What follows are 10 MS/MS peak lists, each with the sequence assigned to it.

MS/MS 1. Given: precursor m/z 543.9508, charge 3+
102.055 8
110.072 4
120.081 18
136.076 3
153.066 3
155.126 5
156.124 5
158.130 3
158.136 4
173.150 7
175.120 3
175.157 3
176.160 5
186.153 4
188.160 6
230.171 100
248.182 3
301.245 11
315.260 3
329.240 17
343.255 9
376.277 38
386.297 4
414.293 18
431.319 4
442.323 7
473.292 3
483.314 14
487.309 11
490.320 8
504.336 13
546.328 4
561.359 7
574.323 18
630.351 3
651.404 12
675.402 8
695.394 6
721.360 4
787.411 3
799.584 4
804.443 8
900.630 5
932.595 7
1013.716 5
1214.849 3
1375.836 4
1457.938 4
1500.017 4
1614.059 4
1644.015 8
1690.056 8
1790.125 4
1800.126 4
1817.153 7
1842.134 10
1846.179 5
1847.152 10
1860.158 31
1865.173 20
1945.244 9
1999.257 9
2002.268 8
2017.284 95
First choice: (tmt)-LAC(cam)M(ox)EEFQK(tmt), 0.99
Bond coverage: 7 of 8
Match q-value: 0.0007
Organism: Homo sapiens
Fragment ions:
tag ion 230.171
y1+ 376.277
b3+ 574.323
imm. F 120.081
b2+ 414.293
y2+ 504.336
y3+ 651.404
y2-NH3+ 487.309
b1+ 343.255
imm. E 102.055
a2+ 386.297
a3+ 546.328
b4+ 721.360
a1+ 315.260

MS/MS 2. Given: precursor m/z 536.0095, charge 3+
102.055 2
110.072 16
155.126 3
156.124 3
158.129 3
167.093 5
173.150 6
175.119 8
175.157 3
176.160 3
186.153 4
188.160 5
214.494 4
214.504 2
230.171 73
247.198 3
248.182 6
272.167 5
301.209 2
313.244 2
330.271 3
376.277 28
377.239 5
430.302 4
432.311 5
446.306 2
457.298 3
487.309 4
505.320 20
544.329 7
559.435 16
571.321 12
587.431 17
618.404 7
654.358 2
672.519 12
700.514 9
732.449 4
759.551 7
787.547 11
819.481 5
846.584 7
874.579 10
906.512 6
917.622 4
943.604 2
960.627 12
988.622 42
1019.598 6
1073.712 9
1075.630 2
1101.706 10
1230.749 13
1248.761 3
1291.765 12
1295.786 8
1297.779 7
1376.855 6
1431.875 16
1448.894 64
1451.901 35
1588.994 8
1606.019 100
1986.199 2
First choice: (tmt)-K(tmt)LSSNIEK(tmt), 0.99
Bond coverage: 7 of 7
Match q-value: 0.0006
Organism: Homo sapiens
Fragment ions:
precursor+ 1606.019
tag ion 230.171
b5+ 988.622
y1+ 376.277
y2+ 505.320
b1+ 587.431
a1+ 559.435
b7+ 1230.749
a2+ 672.519
a5+ 960.627
b3+ 787.547
b6+ 1101.706
b4+ 874.579
a6+ 1073.712
b2+ 700.514
y3+ 618.404
a4+ 846.584
a3+ 759.551
y6+ 906.512
y7+ 1019.598
y5+ 819.481
y4+ 732.449
y2-H2O+ 487.309
imm. E 102.055

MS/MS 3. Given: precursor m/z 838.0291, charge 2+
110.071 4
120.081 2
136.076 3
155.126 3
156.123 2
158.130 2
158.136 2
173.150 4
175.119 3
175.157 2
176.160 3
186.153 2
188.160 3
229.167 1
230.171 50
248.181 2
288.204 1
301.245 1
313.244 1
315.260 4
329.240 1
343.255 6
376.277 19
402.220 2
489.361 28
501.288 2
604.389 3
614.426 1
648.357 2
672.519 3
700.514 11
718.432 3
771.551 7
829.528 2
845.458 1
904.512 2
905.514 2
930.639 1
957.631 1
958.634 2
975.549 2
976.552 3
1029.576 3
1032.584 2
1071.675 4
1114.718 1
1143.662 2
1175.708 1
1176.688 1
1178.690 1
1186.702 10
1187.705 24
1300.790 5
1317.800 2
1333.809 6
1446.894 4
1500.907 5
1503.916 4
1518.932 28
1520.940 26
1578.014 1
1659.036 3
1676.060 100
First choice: (tmt)-LK(tmt)AWNDIK(tmt), 0.99
Bond coverage: 7 of 7
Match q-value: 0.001
Organism: Homo sapiens
Fragment ions:
tag ion 230.171
y2+ 489.361
y1+ 376.277
b2+ 700.514
b6+ 1186.702
b3+ 771.551
b1+ 343.255
b5+ 1071.675
a1+ 315.260
y4+ 718.432
a2+ 672.519
y3+ 604.389
y6+ 975.549
y5+ 904.512
b4+ 957.631

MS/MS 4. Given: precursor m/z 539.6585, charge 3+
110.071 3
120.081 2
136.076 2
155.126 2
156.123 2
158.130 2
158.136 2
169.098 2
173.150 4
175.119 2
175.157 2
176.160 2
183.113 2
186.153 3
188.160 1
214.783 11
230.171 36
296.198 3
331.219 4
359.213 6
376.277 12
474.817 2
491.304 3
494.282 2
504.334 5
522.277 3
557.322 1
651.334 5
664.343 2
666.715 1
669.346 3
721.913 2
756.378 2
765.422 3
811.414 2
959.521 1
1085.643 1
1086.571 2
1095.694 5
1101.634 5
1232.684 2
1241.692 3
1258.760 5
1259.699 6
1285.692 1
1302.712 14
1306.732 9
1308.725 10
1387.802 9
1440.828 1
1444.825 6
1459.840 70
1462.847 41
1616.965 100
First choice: (tmt)-EYFSK(tmt)QK(tmt), 0.90
Bond coverage: 6 of 6
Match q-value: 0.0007
Organism: Homo sapiens
Fragment ions:
precursor+ 1616.965
tag ion 230.171
y1+ 376.277
b1+ 359.213
b3-H2O+ 651.334
y6+ 1258.760
y2+ 504.334
y5+ 1095.694
a1+ 331.219
b2+ 522.277
b6+ 1241.692
b3+ 669.346
imm. Y 136.076
y4++ 474.817
imm. F 120.081
a2+ 494.282
b4+ 756.378
b5++ 557.322

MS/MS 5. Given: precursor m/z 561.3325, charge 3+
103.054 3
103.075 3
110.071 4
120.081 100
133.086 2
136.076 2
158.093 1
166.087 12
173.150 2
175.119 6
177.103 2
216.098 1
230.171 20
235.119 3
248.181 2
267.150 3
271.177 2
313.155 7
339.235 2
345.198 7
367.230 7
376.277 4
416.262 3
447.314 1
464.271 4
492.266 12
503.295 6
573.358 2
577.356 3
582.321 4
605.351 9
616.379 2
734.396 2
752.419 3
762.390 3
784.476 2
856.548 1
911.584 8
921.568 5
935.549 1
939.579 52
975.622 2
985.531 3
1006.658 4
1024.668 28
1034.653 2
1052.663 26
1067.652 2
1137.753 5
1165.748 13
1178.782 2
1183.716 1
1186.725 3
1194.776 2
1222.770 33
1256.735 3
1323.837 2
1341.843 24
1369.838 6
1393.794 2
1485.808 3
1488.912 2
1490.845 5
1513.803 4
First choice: (tmt)-HTGGK(tmt)ILGFFF, 0.99
Bond coverage: 8 of 10
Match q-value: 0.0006
Organism: Homo sapiens
Fragment ions:
imm. F 120.081
b5+ 939.579
b8+ 1222.770
a6+ 1024.668
b6+ 1052.663
a9+ 1341.843
tag ion 230.171
b7+ 1165.748
y1+ 166.087
a5+ 911.584
y2+ 313.155
b1+ 367.230
b9+ 1369.838
b5-H2O+ 921.568
a7+ 1137.753
imm. H 110.071
b4+ 582.321
a1+ 339.235
internal TGGK(tmt) 573.358
a8+ 1194.776
b6-H2O+ 1034.653
internal TGG 216.098

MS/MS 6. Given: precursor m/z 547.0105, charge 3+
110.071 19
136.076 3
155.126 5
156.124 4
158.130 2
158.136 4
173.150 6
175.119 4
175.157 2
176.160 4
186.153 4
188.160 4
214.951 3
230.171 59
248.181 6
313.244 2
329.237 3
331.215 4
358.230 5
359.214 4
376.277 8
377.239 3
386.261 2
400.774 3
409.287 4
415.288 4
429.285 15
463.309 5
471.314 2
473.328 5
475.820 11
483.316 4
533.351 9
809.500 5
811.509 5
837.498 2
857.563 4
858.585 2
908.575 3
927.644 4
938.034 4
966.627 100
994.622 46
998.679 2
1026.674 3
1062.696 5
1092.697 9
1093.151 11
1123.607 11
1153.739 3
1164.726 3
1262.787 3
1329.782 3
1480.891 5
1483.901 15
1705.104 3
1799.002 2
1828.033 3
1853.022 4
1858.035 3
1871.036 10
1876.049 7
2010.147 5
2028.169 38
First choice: (tmt)-FLQK(tmt)NSSK(tmt), 0.90
Bond coverage: 3 of 7
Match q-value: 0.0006
Organism: Homo sapiens
Fragment ions:
tag ion 230.171
y1+ 376.277
y2+ 463.309
b1+ 377.239
y7+ 1262.787

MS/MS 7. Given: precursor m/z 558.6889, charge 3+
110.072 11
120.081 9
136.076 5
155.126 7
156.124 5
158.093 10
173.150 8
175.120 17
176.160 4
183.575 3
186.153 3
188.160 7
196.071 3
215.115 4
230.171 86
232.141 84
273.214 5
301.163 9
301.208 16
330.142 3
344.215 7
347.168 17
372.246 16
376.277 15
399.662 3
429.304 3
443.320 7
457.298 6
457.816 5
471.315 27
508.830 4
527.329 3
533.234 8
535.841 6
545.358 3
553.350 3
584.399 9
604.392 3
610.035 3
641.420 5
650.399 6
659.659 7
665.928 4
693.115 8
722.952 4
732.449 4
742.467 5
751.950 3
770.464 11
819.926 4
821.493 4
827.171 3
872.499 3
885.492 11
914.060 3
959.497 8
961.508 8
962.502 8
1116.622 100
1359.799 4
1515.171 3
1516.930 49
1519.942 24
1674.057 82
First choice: (tmt)-NLQK(tmt)QVEK(tmt), 0.90
Bond coverage: 6 of 7
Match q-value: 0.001
Organism: Homo sapiens
Fragment ions:
tag ion 230.171
precursor+ 1674.057
y1+ 376.277
b1+ 344.215
b5++ 535.841
b2+ 457.298
y7++ 665.928
y4+ 732.449
a2+ 429.304
y3+ 604.392
b5-NH3++ 527.329
y5++ 545.358

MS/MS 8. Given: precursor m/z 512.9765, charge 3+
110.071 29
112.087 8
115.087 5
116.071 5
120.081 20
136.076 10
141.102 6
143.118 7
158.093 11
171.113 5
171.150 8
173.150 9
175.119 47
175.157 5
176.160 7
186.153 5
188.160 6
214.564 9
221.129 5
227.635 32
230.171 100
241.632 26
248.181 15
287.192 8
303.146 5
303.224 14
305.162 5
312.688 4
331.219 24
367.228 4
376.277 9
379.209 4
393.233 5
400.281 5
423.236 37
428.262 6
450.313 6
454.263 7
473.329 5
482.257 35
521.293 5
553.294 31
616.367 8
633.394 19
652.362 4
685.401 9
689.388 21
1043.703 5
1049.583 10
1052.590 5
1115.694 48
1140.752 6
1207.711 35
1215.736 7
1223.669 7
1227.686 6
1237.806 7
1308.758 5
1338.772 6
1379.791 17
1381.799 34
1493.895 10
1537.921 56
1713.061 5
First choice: (tmt)-TPLK(tmt)TDTFR, 0.99
Bond coverage: 4 of 8
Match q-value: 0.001
Organism: Homo sapiens
Fragment ions:
tag ion 230.171
y1+ 175.119
y3+ 423.236
b1+ 331.219
imm. F 120.081
a1+ 303.224
y1-NH3+ 158.093
imm. R-NH3 112.087
b7+ 1215.736
y2-NH3+ 305.162
a2+ 400.281

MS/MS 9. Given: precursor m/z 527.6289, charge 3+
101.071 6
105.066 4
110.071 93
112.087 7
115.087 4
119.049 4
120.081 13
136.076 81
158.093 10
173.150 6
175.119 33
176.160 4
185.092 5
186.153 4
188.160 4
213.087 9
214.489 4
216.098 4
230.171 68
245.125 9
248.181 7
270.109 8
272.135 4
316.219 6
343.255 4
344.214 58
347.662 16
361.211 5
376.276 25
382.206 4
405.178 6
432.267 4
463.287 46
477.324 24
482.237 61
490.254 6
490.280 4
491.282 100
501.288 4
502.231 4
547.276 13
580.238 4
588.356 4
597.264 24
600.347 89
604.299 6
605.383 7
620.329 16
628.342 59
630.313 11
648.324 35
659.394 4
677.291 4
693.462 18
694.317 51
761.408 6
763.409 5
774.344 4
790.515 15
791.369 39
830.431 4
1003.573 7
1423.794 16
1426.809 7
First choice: (tmt)-MEGTISQQTK(tmt), 0.90
Bond coverage: 8 of 9
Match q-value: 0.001
Organism: Homo sapiens
Fragment ions:
tag ion 230.171
b4+ 648.324
y1+ 376.276
y2+ 477.324
a4+ 620.329
b3+ 547.276
b4-H2O+ 630.313
y3+ 605.383
imm. Q 101.071
b5+ 761.408
b2+ 490.254
b1+ 361.211
y3-NH3+ 588.356
b6-H2O+ 830.431

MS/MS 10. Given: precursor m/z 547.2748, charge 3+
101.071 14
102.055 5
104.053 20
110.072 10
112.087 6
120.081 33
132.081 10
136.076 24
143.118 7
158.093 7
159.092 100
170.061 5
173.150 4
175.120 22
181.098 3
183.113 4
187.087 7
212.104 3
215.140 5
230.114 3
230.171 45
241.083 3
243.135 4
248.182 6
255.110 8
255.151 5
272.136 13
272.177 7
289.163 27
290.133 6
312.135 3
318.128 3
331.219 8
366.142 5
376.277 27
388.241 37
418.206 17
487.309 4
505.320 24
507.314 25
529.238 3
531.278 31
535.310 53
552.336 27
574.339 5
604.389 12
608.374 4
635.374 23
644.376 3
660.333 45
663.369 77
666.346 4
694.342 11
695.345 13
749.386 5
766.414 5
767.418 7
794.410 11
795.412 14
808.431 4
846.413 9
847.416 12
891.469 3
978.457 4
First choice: (tmt)-TGFQMWLEENR, 0.99
Bond coverage: 9 of 10
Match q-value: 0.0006
Organism: Homo sapiens
Fragment ions:
imm. W 159.092
b4+ 663.369
b3+ 535.310
tag ion 230.171
y5+ 660.333
b2+ 388.241
imm. F 120.081
y2+ 289.163
a3+ 507.314
a4+ 635.374
y1+ 175.120
imm. M 104.053
y3+ 418.206
imm. Q 101.071
y2-NH3+ 272.136
b5+ 794.410
y6+ 846.413
b1+ 331.219
y1-NH3+ 158.093
imm. R-NH3 112.087
internal MW-CO 290.133
internal LE-CO 215.140
imm. E 102.055
a5+ 766.414
internal LE 243.135
internal MW 318.128
y4-H2O+ 529.238

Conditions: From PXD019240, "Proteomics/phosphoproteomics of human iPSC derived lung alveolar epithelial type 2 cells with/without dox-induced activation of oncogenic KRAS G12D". Organism(s): Homo sapiens. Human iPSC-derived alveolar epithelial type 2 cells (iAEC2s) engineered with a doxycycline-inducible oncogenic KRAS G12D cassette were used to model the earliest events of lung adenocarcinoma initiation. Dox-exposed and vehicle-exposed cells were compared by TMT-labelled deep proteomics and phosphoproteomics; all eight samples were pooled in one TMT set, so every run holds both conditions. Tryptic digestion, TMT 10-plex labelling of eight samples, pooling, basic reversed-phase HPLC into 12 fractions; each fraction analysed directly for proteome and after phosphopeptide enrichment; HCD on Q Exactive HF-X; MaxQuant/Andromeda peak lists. Protein digestion was performed with trypsin. Measured on Q Exactive HF-X. Fragments with a clear isotope pattern were recalculated as singly charged ions.